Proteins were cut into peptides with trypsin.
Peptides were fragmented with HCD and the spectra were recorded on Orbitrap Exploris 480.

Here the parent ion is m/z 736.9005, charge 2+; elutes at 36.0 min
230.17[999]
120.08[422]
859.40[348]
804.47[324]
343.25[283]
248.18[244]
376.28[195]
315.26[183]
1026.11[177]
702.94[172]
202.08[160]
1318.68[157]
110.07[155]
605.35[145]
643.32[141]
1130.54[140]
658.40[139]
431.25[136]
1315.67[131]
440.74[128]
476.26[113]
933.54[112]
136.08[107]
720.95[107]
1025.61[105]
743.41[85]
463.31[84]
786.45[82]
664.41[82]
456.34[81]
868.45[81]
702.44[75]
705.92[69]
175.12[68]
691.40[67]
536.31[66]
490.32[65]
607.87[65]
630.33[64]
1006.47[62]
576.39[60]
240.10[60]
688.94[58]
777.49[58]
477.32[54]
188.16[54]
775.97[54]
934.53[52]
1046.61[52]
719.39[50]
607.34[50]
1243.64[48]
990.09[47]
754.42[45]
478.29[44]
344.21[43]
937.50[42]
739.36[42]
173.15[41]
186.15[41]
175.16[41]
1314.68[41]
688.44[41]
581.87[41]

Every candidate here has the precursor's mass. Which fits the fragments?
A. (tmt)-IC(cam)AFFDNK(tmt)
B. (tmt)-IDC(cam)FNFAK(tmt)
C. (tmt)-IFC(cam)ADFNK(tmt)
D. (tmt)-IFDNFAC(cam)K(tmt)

Final answer: D, (tmt)-IFDNFAC(cam)K(tmt).

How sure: firm, 99%
Fragment assignments: 230.17 cleaved tag; 120.08 imm F; 343.25 b1; 376.28 y1; 315.26 a1; 605.35 b3; 1130.54 y7; 868.45 y5; 691.40 a4; 536.31 y2; 490.32 b2; 719.39 b4; 607.34 y3; 754.42 y4; 937.50 b6